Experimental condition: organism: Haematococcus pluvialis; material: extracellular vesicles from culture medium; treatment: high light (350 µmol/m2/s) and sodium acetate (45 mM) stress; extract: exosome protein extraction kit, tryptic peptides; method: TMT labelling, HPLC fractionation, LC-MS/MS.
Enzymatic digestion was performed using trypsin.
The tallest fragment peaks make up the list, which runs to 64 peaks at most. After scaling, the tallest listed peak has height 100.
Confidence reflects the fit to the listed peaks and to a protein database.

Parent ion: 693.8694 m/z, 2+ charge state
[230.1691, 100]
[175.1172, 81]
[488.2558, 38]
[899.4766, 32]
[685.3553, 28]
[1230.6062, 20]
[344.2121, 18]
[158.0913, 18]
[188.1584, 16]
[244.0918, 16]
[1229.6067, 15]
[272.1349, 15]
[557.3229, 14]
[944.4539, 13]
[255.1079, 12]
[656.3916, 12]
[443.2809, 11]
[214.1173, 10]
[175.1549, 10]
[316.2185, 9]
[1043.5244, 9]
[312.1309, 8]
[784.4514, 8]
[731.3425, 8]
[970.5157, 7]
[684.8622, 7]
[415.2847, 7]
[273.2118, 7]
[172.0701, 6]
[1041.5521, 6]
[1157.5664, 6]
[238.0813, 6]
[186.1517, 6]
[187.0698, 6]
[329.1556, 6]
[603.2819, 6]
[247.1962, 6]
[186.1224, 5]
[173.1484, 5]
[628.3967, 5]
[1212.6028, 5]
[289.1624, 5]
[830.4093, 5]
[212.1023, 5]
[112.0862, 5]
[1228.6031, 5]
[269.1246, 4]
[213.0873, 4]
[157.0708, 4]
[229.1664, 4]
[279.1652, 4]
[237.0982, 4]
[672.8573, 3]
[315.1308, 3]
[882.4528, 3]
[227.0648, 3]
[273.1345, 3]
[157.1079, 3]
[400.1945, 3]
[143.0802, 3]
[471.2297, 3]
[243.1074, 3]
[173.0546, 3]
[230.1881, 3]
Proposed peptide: (tmt)-NVNVQDAAGNR - 0.99
Mods: a TMT 6/10/11-plex tag on the N-terminus
Chemical formula: C53[13C]4H96N19[15N]O20
Precursor mass error: +2.0 ppm
Intensity explained: 76%
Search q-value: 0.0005
Observed mass: 1385.724 Da
Identified fragments:
y(1) 175.1172
y(2) 289.1624
y(5) 488.2558
y(6) 603.2819
y(7) 731.3425
y(8) 830.4093
y(9) 944.4539
y(10) 1043.5244
b(1) 344.2121
b(2) 443.2809
b(3) 557.3229
b(4) 656.3916
b(5) 784.4514
b(6) 899.4766
b(7) 970.5157
b(8) 1041.5521
b(10) 1212.6028
y(1)-18 157.1079
y(1)-17 158.0913
y(2)-17 272.1349
y(3)-17 329.1556
y(4)-17 400.1945
y(5)-17 471.2297
b(6)-17 882.4528
a(1) 316.2185
a(2) 415.2847
a(4) 628.3967
p-18^2 684.8622
p-17^2 685.3553
internal-AA 143.0802
internal-GN 172.0701
internal-VN-28 186.1224
internal-DA 187.0698
internal-VN 214.1173
internal-AGN 243.1074
internal-QD 244.0918
internal-QDA 315.1308
imm(R-17) 112.0862
tag ion 230.1691